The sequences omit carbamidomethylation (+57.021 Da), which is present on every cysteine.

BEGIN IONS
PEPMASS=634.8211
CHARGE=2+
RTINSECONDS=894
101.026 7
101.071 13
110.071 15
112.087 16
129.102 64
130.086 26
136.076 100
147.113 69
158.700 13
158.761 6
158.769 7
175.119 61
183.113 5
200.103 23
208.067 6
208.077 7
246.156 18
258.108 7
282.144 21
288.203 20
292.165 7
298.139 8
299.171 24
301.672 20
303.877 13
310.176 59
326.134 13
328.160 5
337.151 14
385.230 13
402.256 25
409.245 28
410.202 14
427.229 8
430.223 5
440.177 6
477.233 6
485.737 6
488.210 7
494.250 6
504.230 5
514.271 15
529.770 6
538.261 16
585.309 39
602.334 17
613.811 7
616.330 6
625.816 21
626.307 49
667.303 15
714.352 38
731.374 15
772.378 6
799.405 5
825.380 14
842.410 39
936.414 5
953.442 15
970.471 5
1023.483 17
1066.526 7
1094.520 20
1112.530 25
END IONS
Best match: [Gln->pyro-Glu]-QVAQQEAERAR
Match confidence: 99%
PTMs: cyclisation to pyroglutamate on the N-terminus
Molecular formula: C51H85N19O19
Monoisotopic mass: 1267.6269 Da
Precursor mass error: +0.6 ppm
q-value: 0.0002
Source protein: Prohibitin 1 (PHB1, P35232)
Residues: 187-197
Protein's organism: Homo sapiens
Measured neutral mass: 1267.628 Da
Fragment assignments: y1 175.119 | y2 246.156 | y3 402.256 | y5 602.334 | y5++ 301.672 | y6 731.374 | y7++ 430.223 | y8++ 494.250 | y9++ 529.770 | b3 282.144 | b4 410.202 | b5 538.261 | b6 667.303 | b9 1023.483 | b10 1094.520 | y3-NH3 385.230 | y4-NH3 514.271 | y5-NH3 585.309 | y6-NH3 714.352 | y7-NH3 842.410 | y8-NH3 970.471 | y8-NH3++ 485.737 | a2 183.113 | a10 1066.526 | p-H2O++ 625.816 | p-NH3++ 626.307 | internal AQ 200.103 | internal QE 258.108 | internal VAQ 299.171 | internal AQQ 328.160 | internal VAQQ 427.229 | immonium Q 101.071 | immonium R-NH3 112.087

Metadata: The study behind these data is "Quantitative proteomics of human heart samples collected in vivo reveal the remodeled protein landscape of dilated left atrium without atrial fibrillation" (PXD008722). This one is from Homo sapiens. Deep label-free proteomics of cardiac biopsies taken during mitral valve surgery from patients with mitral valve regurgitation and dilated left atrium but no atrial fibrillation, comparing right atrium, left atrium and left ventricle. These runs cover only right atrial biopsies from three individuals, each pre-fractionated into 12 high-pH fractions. The sample: material: right atrium biopsy; clinical group: mitral valve regurgitation; fraction: 6. Peptides were produced with trypsin as the protease. Instrument: Q Exactive (fragmentation by HCD).